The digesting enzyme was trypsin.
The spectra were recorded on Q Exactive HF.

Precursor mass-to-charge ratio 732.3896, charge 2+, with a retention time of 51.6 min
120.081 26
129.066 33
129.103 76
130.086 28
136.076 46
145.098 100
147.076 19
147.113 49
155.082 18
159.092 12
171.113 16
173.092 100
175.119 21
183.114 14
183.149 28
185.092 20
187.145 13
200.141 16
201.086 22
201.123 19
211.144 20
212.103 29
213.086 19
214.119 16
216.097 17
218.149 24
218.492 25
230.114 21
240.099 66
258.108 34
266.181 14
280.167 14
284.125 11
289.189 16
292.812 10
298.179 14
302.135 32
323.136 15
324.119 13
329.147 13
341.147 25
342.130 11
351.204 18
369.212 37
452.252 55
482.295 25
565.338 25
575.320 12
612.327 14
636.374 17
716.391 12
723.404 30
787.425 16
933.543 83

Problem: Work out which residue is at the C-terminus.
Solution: Residue: lysine (K).

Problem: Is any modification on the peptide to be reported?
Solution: Negative.

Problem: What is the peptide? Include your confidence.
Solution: {"TAEQTPLSALYAAK": 0.99}

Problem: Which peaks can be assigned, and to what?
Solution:
y1-H2O	129.103
y1-NH3	130.086
imm(Y)	136.076
a2	145.098
y1	147.113
b2-H2O	155.082
b2	173.092
PL-CO internal	183.149
y2-H2O	200.141
AE internal	201.086
y2-NH3	201.123
PL internal	211.144
QT-H2O internal	212.103
y2	218.149
QT internal	230.114
EQ-H2O internal	240.099
EQ internal	258.108
PLS-H2O internal	280.167
b3-H2O	284.125
y3	289.189
PLS internal	298.179
b3	302.135
AEQ internal	329.147
PLSA internal	369.212
y4	452.252
PLSAL internal	482.295
y5	565.338
y6	636.374
y7	723.404
y9	933.543

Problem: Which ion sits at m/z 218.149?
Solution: The signal at m/z 218.149 corresponds to y2, namely the last 2 residues (AK), charge 1+.

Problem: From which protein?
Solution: Aldehyde dehydrogenase (Aud_004277, A0A8H3S3D8, Aspergillus udagawae), residues 189 to 202 (shared; other genes: 3).

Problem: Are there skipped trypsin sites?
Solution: No, none.

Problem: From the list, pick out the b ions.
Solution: b2 and b3.